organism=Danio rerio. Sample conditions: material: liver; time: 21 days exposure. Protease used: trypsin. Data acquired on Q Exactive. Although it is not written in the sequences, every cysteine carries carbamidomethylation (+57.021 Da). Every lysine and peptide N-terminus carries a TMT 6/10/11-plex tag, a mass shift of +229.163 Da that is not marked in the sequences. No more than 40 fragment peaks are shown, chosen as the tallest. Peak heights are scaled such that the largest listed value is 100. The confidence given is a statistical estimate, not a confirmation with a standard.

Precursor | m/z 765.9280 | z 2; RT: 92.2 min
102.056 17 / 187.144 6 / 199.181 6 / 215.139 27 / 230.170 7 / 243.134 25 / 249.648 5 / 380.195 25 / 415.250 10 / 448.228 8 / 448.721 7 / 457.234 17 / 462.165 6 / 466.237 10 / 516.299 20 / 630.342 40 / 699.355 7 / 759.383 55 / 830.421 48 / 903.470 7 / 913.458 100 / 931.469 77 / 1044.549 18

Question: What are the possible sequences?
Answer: GAGTNEATIIEIL
Chance of being right: 98%

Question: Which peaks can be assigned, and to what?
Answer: b8-H2O = 913.458 | b8 = 931.469 | b6 = 759.383 | b7 = 830.421 | b5 = 630.342 | internal TI = 215.139 | internal IE = 243.134 | b4 = 516.299 | b9 = 1044.549 | immonium E = 102.056 | b3 = 415.250 | a8 = 903.470 | whole tag = 230.170 | internal TI-CO = 187.144

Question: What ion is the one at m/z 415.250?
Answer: The peak at m/z 415.250 is assigned to b3, which represents the first 3 residues (GAG), charge 1+.

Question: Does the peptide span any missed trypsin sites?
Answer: There are none.

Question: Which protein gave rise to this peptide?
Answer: Annexin A4 isoform X1 (anxa4, A0AC58GJ28), residues 31 to 43.

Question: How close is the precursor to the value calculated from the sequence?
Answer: The error is -5.8 ppm, given a calculated m/z of 765.9325.